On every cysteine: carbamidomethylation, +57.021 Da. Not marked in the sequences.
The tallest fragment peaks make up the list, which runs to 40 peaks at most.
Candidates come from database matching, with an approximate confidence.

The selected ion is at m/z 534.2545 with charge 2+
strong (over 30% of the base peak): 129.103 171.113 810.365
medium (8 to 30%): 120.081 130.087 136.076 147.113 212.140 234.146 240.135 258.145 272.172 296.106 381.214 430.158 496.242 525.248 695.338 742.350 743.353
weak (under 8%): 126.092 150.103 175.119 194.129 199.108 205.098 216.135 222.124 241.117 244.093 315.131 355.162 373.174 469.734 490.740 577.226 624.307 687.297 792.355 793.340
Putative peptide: (ac)-SKDAQDFSK (90%)
Modified residues: acetylation on the N-terminus
Chemical formula: C45H70N12O18
Theoretical neutral mass: 1066.4931 Da
Error: +1.3 ppm
Bonds covered: 8 of 8
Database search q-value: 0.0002
Neutral mass: 1066.494 Da
Matched peaks:
120.081  imm F
129.103  y1-H2O
130.087  y1-NH3
147.113  y1
216.135  y2-H2O
234.146  y2
240.135  b2-H2O
241.117  b2-NH3
244.093  int(QD)
258.145  b2
315.131  int(DAQ)
355.162  b3-H2O
373.174  b3
381.214  y3
430.158  int(DAQD)
469.734  y8++
496.242  y4
525.248  precursor-H2O++
624.307  y5
687.297  b6
695.338  y6
792.355  y7-H2O
793.340  y7-NH3
810.365  y7

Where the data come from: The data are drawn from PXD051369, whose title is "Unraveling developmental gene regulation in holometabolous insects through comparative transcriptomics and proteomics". The sample originates from Bombyx mori. Digest: trypsin. Mass spectrometer: Orbitrap Exploris 480. Fragmentation method: HCD.